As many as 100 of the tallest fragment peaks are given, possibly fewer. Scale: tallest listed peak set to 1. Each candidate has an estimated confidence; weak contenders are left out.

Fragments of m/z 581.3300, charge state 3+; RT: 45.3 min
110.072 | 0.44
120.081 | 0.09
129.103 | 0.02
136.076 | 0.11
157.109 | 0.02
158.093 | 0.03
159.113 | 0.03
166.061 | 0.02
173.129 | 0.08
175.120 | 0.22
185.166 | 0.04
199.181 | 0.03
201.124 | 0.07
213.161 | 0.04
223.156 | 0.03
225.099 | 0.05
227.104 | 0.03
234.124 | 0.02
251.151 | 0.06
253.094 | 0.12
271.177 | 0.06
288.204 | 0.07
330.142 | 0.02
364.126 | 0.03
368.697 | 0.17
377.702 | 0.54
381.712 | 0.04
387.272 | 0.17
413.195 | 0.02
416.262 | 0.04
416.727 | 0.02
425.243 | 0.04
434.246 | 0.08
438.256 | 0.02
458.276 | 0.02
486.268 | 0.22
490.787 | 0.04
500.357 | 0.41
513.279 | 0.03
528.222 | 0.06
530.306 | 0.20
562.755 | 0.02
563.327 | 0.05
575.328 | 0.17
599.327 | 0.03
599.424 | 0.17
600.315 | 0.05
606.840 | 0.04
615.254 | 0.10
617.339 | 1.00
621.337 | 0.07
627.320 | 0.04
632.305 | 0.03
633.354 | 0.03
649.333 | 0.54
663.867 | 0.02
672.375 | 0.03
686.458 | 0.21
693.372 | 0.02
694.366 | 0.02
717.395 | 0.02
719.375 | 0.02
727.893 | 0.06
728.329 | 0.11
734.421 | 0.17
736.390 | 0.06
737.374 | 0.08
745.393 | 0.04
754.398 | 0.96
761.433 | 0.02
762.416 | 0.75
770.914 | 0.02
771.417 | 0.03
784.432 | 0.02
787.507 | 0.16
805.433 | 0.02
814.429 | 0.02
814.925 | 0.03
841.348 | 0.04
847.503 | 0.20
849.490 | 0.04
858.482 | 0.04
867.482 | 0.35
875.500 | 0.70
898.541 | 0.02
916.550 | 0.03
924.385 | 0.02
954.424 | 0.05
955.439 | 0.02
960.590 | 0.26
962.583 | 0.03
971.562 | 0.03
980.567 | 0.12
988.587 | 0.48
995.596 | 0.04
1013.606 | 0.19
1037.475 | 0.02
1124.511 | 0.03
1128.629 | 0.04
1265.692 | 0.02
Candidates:
1) RSLEYLLLHSNQLR (99%)
Modifications: none | Error: +2.7 ppm | From protein: Podocan (PODN, Q7Z5L7) | Organism: Homo sapiens | Order taken from the database: R1-E4
Fragment annotation:
110.072,Imm-H
136.076,Imm-Y
157.109,y1-H2O
158.093,y1-NH3
173.129,int SL-CO
175.120,y1
201.124,int SL
223.156,int LH-CO
225.099,int HS
251.151,int LH
271.177,y2-NH3
288.204,y2
330.142,int SNQ
368.697,y6-H2O++
377.702,y6++
381.712,b6++
416.262,y3
425.243,y7-H2O++
434.246,y7++
438.256,b7++
458.276,a4
486.268,b4
490.787,y8++
513.279,y4-NH3
530.306,y4
563.327,b9++
575.328,p-H2O+++
599.327,y5-H2O
600.315,y5-NH3
606.840,b10++
617.339,y5
621.337,a5
632.305,b5-NH3
649.333,b5
663.867,b11++
719.375,b12-NH3++
727.893,b12++
734.421,a6
736.390,y6-H2O
737.374,y6-NH3
745.393,b6-NH3
754.398,y6
762.416,b6
784.432,b13++
847.503,a7
858.482,b7-NH3
867.482,y7
875.500,b7
960.590,a8
971.562,b8-NH3
980.567,y8
988.587,b8

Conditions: Material from Homo sapiens was analysed. For these spectra the fragmentation method was HCD.